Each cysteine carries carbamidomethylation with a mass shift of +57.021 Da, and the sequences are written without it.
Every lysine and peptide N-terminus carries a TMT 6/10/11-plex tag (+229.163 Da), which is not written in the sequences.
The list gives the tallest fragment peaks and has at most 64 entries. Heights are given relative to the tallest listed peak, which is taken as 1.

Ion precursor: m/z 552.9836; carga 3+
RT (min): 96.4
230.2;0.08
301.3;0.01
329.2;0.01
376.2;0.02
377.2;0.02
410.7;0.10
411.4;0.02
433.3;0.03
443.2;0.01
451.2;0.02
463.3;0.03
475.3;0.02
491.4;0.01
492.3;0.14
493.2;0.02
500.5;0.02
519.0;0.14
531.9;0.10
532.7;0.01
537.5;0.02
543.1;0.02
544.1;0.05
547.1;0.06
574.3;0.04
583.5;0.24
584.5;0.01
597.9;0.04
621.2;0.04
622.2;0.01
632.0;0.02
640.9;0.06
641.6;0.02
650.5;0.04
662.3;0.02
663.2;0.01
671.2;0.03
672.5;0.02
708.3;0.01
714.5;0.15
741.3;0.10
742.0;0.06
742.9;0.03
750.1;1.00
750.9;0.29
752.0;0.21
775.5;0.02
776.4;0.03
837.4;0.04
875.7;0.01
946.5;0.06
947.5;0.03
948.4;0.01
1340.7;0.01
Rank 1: FDESEKSK
Conf.: very high, 99%
Other contenders: none
Modifications: only the fixed ones | Precursor mass error: -3.0 ppm | Matched intensity: 25% | Backbone bonds with an ion: 7 of 7 | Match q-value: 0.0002 | Protein match: Endoplasmin (Hsp90b1, Q66HD0) | Position in protein: 598-605 | Stretches of unproven order: none
Interpreted peaks: 376.2 -> y1+, 463.3 -> y2+, 492.3 -> b2+, 493.2 -> b2+ isotope, 519.0 -> y5++, 547.1 -> p-H2O+++, 574.3 -> y6-H2O++, 583.5 -> y6++, 597.9 -> b6++, 621.2 -> b3+, 622.2 -> b3+ isotope, 640.9 -> y7++, 641.6 -> b7++, 708.3 -> b4+, 837.4 -> b5+

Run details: The sample comes from Rattus norvegicus. Sample conditions: strain: Han Wistar (RjHan:WI); time: 12 weeks on diet; diet: CDAA and CSAA animals mixed in one TMT plex. The proteins were cleaved with trypsin. MS2 spectra: CID, acquired on Orbitrap Fusion Lumos. Fragment m/z values are accurate only to about 0.5.